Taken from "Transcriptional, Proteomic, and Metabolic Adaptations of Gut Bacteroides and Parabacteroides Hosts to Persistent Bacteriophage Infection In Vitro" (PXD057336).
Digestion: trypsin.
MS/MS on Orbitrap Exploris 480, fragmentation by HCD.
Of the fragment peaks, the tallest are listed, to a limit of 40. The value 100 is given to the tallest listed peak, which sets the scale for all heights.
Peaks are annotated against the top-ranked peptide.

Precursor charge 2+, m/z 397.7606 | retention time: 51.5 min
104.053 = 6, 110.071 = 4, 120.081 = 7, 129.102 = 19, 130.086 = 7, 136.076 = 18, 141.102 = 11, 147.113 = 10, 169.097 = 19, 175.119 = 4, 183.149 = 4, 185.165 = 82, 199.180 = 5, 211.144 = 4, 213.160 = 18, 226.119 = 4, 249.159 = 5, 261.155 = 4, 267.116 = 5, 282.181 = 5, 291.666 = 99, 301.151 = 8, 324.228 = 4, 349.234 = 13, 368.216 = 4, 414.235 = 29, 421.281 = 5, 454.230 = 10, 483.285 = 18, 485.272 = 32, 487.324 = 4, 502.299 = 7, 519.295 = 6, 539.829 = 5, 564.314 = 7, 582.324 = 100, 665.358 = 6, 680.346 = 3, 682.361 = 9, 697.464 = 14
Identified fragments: 129.102: y1-H2O, 130.086: y1-NH3, 147.113: y1, 261.155: y2, 349.234: y6^2+, 421.281: b4, 487.324: y4, 697.464: y6
Potential peptides: {"PPLLINK": "85%"}
Elemental formula: C38H67N9O9
Calculated monoisotopic mass: 793.5062 Da
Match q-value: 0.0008
Specificity: one end was not made by the enzyme